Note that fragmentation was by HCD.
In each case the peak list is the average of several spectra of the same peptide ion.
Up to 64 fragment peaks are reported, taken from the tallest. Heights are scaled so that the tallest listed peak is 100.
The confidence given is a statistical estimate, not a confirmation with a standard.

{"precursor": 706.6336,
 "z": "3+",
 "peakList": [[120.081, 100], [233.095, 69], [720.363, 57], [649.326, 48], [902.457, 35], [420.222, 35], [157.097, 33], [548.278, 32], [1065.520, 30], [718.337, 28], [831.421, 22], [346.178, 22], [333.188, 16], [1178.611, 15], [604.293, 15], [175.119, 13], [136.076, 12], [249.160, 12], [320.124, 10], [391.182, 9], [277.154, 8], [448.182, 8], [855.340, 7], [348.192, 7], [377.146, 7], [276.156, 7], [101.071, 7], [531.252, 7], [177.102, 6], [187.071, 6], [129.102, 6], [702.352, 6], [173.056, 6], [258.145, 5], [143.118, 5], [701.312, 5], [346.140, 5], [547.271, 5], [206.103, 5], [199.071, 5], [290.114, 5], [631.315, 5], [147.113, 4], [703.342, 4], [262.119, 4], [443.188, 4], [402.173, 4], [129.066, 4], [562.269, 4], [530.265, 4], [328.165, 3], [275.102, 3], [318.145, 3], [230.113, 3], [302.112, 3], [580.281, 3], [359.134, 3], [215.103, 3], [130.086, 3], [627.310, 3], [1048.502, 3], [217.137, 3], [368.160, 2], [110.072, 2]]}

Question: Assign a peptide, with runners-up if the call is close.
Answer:
1. DGFGASGSCEVDAVCATQSGTR (99%)

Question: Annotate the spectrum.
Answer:
m/z 101.071: imm(Q)
m/z 120.081: imm(F)
m/z 129.066: internal GA
m/z 173.056: b2
m/z 175.119: y1
m/z 187.071: internal DA
m/z 215.103: internal VD
m/z 230.113: internal TQ
m/z 262.119: internal GFG
m/z 302.112: b3-H2O
m/z 320.124: b3
m/z 333.188: y3
m/z 359.134: b4-H2O
m/z 377.146: b4
m/z 420.222: y4
m/z 448.182: b5
m/z 530.265: y5-H2O
m/z 531.252: y5-NH3
m/z 548.278: y5
m/z 604.293: y12^2+
m/z 631.315: y6-H2O
m/z 649.326: y6
m/z 702.352: y7-H2O
m/z 703.342: y7-NH3
m/z 720.363: y7

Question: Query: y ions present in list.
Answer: y1, y3, y4, y5, y6, y7 and y12.

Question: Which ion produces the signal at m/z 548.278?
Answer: m/z 548.278 is assigned as y5, that is, the last 5 residues (QSGTR), charge 1+.